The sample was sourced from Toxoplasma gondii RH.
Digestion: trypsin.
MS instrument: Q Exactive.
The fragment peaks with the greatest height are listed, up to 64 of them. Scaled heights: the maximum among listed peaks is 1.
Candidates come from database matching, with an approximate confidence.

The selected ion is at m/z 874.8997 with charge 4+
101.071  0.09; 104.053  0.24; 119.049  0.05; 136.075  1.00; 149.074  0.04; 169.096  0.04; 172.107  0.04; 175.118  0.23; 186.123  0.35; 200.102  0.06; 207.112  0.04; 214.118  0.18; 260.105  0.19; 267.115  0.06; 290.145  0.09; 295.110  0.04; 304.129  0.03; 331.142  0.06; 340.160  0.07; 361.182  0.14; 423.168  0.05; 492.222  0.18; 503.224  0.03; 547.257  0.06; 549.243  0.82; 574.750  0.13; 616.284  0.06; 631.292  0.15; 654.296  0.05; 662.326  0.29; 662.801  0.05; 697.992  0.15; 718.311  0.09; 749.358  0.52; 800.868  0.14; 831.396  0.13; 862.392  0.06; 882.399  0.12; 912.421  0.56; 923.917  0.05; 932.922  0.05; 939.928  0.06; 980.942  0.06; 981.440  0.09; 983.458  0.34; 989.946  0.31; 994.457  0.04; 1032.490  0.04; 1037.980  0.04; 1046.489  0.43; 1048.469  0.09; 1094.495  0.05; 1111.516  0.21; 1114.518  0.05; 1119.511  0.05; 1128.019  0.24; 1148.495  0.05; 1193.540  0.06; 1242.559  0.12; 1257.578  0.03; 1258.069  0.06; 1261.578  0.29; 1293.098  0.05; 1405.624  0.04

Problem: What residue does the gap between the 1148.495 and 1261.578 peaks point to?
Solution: Delta = 113.083; match: leucine or isoleucine (L/I) (residue mass 113.084).

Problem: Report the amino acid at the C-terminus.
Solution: Residue: arginine (R).

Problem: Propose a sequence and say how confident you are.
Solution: NVSSEVHEHEIPGGQYTNLYMQAYSLGMADR
Confidence: high
Alternatives: none

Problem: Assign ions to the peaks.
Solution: 101.071 Q immonium, 104.053 M immonium, 136.075 Y immonium, 172.107 int QA-CO, 175.118 y_1, 186.123 a_2, 200.102 int QA, 214.118 b_2, 260.105 int MQ, 267.115 int YM-CO, 290.145 y_2, 295.110 int YM, 331.142 int MQA, 340.160 int PGGQ, 361.182 y_3, 423.168 int YMQ, 492.222 y_4, 503.224 int PGGQY, 547.257 y_10-H2O²⁺, 549.243 y_5, 574.750 b_10²⁺, 631.292 b_11²⁺, 662.326 y_6, 697.992 b_19³⁺, 749.358 y_7, 800.868 b_15²⁺, 862.392 b_23³⁺, 882.399 b_8, 912.421 y_8, 923.917 b_17-H2O²⁺, 932.922 b_17²⁺, 939.928 y_16-H2O²⁺, 980.942 b_18-H2O²⁺, 981.440 b_18-NH3²⁺, 983.458 y_9, 989.946 b_18²⁺, 1037.980 b_19-NH3²⁺, 1046.489 b_19²⁺, 1094.495 y_10-NH3, 1111.516 y_10, 1119.511 b_20-NH3²⁺, 1128.019 b_20²⁺, 1148.495 b_10, 1193.540 b_21²⁺, 1242.559 y_11, 1257.578 b_22²⁺, 1258.069 b_22²⁺+i, 1261.578 b_11, 1405.624 y_12

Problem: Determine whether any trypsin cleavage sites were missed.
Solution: No site was missed.

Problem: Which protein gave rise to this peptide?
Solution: pyruvate carboxylase (BN1205_032410, V4YQK1), residues 1070 to 1100.